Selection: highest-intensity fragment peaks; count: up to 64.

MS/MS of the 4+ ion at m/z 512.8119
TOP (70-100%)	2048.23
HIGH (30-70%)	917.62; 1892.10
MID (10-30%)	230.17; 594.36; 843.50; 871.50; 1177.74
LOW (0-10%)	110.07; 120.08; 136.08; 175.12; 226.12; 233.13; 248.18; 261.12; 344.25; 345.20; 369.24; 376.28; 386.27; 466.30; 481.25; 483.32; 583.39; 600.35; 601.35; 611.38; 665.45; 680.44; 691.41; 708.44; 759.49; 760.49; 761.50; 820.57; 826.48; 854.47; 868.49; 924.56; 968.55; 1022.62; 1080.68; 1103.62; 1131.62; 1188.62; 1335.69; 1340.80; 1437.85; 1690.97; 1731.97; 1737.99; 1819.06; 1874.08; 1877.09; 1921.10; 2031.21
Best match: [TMT6plex]-RPQPYPYPSK[TMT6plex]K[TMT6plex]
Probability: 0.99
Mods: a TMT 6/10/11-plex tag on the N-terminus, a TMT 6/10/11-plex tag on K10 and a TMT 6/10/11-plex tag on K11
Elemental formula: C88[13C]12H157N20[15N]3O22
Calculated monoisotopic mass: 2047.2187 Da
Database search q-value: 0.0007
Protein's organism: Homo sapiens
Residues the ladder does not order: S9-K10
Ions assigned: 136.08 [immonium Y], 230.17 [intact tag], 376.28 [y1], 386.27 [b1], 466.30 [b2-NH3], 483.32 [b2], 583.39 [a3], 594.36 [b3-NH3], 611.38 [b3], 680.44 [a4], 691.41 [b4-NH3], 708.44 [b4], 820.57 [y3], 843.50 [a5], 854.47 [b5-NH3], 871.50 [b5], 917.62 [y4], 968.55 [b6], 1080.68 [y5], 1103.62 [a7], 1131.62 [b7], 1177.74 [y6], 1340.80 [y7], 1437.85 [y8], 2048.23 [precursor]

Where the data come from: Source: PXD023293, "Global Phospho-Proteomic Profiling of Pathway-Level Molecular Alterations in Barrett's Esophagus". The sample originates from Homo sapiens. Sample conditions: material: esophageal biopsy; multiplexed: Barrett's esophagus, paired adjacent normal and non-Barrett's control biopsies. The digesting enzyme was trypsin. The mass spectrometer was Q Exactive HF-X. The software merged each recognised isotope cluster into one peak at charge 1.